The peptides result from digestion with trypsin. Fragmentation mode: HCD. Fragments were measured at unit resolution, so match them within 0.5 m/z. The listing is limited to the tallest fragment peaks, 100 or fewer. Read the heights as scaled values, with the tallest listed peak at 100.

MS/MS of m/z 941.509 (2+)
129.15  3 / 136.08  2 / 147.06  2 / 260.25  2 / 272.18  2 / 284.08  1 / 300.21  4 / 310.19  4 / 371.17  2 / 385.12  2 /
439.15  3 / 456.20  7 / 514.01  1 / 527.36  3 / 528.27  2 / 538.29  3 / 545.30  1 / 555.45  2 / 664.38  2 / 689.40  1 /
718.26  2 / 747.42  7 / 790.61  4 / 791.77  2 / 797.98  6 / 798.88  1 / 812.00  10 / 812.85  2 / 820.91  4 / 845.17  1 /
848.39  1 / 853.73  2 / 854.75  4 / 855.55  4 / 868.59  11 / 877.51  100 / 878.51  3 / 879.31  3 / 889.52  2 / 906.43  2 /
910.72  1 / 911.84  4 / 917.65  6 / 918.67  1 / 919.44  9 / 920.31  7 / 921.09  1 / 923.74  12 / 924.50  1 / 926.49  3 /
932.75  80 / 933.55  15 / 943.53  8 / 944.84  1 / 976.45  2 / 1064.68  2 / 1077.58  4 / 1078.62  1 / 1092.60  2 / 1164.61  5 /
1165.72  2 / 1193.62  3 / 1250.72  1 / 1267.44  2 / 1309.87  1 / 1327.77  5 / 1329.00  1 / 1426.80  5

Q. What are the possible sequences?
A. [Acetyl]-SGLRVYSTSVTGSREIK (secure)

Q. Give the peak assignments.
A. 147.06 = y1 +K, 260.25 = y2 +I, 689.40 = y6, 790.61 = y7 +T, 1077.58 = y10 +TSV, 1164.61 = y11 +S, 1327.77 = y12 +Y, 1426.80 = y13 +V, 300.21 = b3 +[Acetyl]-SGL, 456.20 = b4 +R, 1092.60 = b10, 1193.62 = b11 +T, 747.42 = b14^2 +GSR, 812.00 = b15^2 +E, 129.15 = y1-H2O, 439.15 = b4-NH3, 538.29 = b5-NH3, 272.18 = a3, 932.75 = prec-H2O^2, 136.08 = imm Y, 791.77 = y7 M+1, 1078.62 = y10 M+1, 1165.72 = y11 M+1

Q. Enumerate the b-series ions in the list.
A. b3, b4, b10, b11, b14 and b15.